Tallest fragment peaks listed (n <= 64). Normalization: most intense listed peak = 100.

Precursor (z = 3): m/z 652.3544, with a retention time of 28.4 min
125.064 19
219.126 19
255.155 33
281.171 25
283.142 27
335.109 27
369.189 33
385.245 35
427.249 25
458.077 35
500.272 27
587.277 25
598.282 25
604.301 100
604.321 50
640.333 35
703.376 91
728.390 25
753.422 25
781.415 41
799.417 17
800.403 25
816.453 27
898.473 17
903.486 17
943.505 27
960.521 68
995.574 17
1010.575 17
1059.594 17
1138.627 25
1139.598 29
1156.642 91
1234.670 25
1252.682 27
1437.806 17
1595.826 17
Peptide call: DGLTLGELPVGSLVGTSSPR (strong, 90%)
Chemical formula: C84H143N23O30; Monoisotopic mass: 1954.0371 Da; Precursor mass error: +2.2 ppm; Intensity explained: 57%; Cleavages seen: 8 of 19; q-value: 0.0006; Precursor neutral mass: 1954.041 Da
Peak assignments: y6 (604.301), y7 (703.376), y12 (1156.642), y10 (960.521), b8-H2O (781.415), internal GLTL (385.245), b12 (1139.598), b5 (500.272), y8 (816.453), b13 (1252.682), y6-NH3 (587.277), y15²⁺ (728.390), y12-H2O (1138.627), b13-H2O (1234.670), y9 (903.486), b8 (799.417), y11 (1059.594)

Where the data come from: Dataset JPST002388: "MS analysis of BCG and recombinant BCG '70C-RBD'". Conditions of this sample: organism: Mycobacterium bovis BCG; medium: Sauton medium; extract: SDS-PAGE gel band, in-gel trypsin digest. Proteins were subjected to digestion with trypsin. Data were collected on TripleTOF 5600.